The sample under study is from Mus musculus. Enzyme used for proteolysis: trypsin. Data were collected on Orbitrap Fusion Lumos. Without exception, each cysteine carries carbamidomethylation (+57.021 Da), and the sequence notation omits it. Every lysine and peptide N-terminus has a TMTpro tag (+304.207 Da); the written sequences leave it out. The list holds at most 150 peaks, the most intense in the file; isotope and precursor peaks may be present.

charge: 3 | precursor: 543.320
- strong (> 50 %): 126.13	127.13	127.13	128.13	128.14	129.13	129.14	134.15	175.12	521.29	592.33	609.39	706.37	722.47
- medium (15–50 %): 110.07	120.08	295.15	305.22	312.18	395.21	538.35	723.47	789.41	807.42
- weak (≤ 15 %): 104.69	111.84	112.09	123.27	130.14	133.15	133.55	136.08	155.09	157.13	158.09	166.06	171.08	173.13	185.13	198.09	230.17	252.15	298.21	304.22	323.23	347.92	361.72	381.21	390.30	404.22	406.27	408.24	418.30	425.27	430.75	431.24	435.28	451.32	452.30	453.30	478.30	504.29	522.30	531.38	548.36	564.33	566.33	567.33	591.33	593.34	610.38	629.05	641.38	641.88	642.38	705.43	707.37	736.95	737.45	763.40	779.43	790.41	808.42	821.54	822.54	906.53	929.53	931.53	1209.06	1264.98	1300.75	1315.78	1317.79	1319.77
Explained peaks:
- 110.07: imm(H)
- 112.09: imm(R-17)
- 126.13: reporter ion
- 127.13: reporter ion
- 127.13: reporter ion
- 128.13: reporter ion
- 128.14: reporter ion
- 129.13: reporter ion
- 129.14: reporter ion
- 130.14: reporter ion
- 133.15: reporter ion
- 134.15: reporter ion
- 157.13: int LA-28
- 158.09: y1-17
- 175.12: y1
- 185.13: int LA
- 295.15: y2-17
- 298.21: int LAL
- 305.22: whole tag
- 312.18: y2
- 406.27: b1
- 408.24: y3-17
- 425.27: y3
- 435.28: int ALIH
- 521.29: b2
- 522.30: b2 13C
- 538.35: y4
- 564.33: a3
- 592.33: b3
- 593.34: b3 13C
- 609.39: y5
- 610.38: y5 13C
- 706.37: b4
- 707.37: b4 13C
- 722.47: y6
- 723.47: y6 13C
- 779.43: a5
- 789.41: b5-18
- 790.41: b5-18 13C
- 807.42: b5
- 808.42: b5 13C
- 821.54: y7
- 822.54: y7 13C
Putative peptide: TDANTVLALIHR, confident, 99%
Intensity explained: 81% | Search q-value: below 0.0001 | Source protein: Transmembrane protein 151A (Tmem151a, Q6GQT5) | Residues: 130-141 | Taxon: Mus musculus